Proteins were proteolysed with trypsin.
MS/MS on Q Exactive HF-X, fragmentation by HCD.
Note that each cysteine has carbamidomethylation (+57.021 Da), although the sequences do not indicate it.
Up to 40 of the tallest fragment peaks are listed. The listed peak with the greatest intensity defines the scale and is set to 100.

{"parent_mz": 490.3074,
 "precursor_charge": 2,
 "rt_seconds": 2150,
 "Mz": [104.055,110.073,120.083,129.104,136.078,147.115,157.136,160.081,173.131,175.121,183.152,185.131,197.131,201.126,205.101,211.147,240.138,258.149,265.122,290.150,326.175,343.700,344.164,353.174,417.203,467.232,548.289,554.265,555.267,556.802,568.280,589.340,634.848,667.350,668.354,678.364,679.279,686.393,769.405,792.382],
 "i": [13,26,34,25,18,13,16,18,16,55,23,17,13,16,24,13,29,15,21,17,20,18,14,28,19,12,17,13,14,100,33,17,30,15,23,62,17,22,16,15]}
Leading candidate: LALAHVVEK [90%]
Modified residues: none
Elemental formula: C45H78N12O12
Monoisotopic mass: 978.5862 Da
Error: +14.3 ppm
Protein: Exodeoxyribonuclease 7 large subunit (xseA, A0A291KHF5)
Location: 388-396
Observed mass: 978.600 Da
Annotated peaks: 110.073 [H immonium]; 147.115 [y1]; 157.136 [a2]; 185.131 [b2]; 258.149 [y2-H2O]